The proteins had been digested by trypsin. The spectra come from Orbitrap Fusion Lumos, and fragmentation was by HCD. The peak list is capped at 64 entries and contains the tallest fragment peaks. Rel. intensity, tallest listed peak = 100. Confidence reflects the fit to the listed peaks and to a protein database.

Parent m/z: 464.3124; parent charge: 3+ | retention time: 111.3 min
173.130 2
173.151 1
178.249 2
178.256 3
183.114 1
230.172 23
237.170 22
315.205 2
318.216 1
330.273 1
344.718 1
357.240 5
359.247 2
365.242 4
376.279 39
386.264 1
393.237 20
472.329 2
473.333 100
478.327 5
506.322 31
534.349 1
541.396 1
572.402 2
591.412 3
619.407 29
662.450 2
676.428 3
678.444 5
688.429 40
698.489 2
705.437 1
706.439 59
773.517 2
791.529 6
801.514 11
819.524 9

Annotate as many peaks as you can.
y1 (376.279), y2 (473.333), y2++ (237.170), y3 (572.402), b1 (393.237), b2 (506.322), b3 (619.407), b4 (706.439), b5 (819.524), b4-H2O (688.429), b5-H2O (801.514), a1 (365.242), a2 (478.327), a3 (591.412), a4 (678.444), a5 (791.529), cleaved tag (230.172)

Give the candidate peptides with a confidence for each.
[+229.1629]-YLLSLVPK[+229.1629]
Confidence in the match: secure